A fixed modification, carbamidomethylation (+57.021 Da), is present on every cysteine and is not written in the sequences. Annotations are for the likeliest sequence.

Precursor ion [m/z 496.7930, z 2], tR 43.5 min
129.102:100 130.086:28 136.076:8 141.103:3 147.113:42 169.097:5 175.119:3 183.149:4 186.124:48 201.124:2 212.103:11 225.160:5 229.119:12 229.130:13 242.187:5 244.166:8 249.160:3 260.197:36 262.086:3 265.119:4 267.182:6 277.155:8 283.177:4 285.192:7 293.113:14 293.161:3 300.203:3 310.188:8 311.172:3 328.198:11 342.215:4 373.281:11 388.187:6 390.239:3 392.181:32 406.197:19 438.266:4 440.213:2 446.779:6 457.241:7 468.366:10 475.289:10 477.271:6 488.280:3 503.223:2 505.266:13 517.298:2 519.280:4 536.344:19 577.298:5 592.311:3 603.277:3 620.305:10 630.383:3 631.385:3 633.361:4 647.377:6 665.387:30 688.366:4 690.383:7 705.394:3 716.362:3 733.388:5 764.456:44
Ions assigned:
* 147.113 = y1 +K
* 260.197 = y2 +L
* 373.281 = y3 +L
* 536.344 = y4 +Y
* 665.387 = y5 +E
* 764.456 = y6 +V
* 446.779 = y7++ +K
* 229.130 = b2 +(carb)-GK
* 328.198 = b3 +V
* 457.241 = b4 +E
* 620.305 = b5 +Y
* 733.388 = b6 +L
* 129.102 = y1-H2O
* 130.086 = y1-NH3
* 242.187 = y2-H2O
* 647.377 = y5-H2O
* 438.266 = y7-NH3++
* 212.103 = b2-NH3
* 310.188 = b3-H2O
* 311.172 = b3-NH3
* 440.213 = b4-NH3
* 603.277 = b5-NH3
* 716.362 = b6-NH3
* 300.203 = a3
* 592.311 = a5
* 705.394 = a6
* 488.280 = parent-NH3++
* 201.124 = int(VE-CO)
* 229.119 = int(VE)
* 249.160 = int(YL-CO)
* 265.119 = int(EY-CO)
* 277.155 = int(YL)
* 293.113 = int(EY)
* 388.187 = int(EYL-H2O)
* 390.239 = int(YLL)
* 392.181 = int(VEY)
* 406.197 = int(EYL)
* 505.266 = int(VEYL)
* 519.280 = int(EYLL)
* 136.076 = Y immonium
Leading candidate: (carb)-GKVEYLLK [99%]
Molecular formula: C46H77N11O13
Monoisotopic mass: 991.5702 Da
Error: +1.2 ppm
Intensity explained: 77%
Backbone bonds with an ion: 7 of 7
Protein match: Chromobox protein homolog 1 (CBX1, P83916)
Residues: 34-41

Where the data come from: Origin (species): Homo sapiens. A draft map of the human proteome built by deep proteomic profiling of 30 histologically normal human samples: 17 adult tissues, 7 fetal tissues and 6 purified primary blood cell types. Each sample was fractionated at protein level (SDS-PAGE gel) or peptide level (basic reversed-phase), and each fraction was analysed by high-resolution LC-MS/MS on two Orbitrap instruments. enzyme=trypsin. Fragmentation = HCD.